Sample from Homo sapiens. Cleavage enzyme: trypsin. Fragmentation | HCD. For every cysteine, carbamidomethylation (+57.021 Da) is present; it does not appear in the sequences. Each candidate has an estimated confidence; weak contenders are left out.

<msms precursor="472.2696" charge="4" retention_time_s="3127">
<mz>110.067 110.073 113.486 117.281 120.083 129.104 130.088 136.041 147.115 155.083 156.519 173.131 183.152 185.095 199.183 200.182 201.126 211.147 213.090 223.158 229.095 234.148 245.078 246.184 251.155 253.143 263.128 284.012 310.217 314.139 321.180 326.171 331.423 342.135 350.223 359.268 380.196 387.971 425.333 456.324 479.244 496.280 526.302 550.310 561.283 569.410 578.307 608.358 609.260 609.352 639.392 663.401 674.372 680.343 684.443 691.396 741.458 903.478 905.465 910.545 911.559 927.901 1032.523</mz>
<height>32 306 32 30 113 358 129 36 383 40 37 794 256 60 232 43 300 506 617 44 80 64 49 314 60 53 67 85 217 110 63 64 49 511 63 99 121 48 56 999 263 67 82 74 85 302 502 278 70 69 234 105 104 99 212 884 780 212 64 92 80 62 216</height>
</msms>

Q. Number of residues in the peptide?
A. 17 residues.

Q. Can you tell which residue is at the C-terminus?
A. K (lysine).

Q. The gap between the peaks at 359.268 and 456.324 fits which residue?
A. Peak-to-peak difference 97.056; matches proline (P), residue mass 97.053.

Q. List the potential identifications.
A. NNLHVLPDELGDLPLVK (0.99)

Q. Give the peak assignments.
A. 456.324 -> y4 | 691.396 -> b6 | 741.458 -> y7 | 213.090 -> internal-PD | 342.135 -> internal-PDE | 211.147 -> internal-LP | 578.307 -> b5 | 147.115 -> y1 | 129.104 -> y1-H2O | 246.184 -> y2 | 110.073 -> immonium H | 569.410 -> y5 | 479.244 -> b4 | 183.152 -> internal-LP-CO | 310.217 -> internal-VLP | 1032.523 -> b9 | 684.443 -> y6 | 903.478 -> b8 | 130.088 -> y1-NH3 | 663.401 -> a6 | 674.372 -> b6-NH3 | 359.268 -> y3 | 561.283 -> b5-NH3 | 229.095 -> b2 | 350.223 -> internal-LHV | 251.155 -> internal-LH | 185.095 -> internal-PD-CO | 245.078 -> internal-DE | 223.158 -> internal-LH-CO

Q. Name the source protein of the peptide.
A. Leucine-rich repeat and calponin homology domain-containing protein 2 (LRCH2, Q5VUJ6), residues 235 to 251.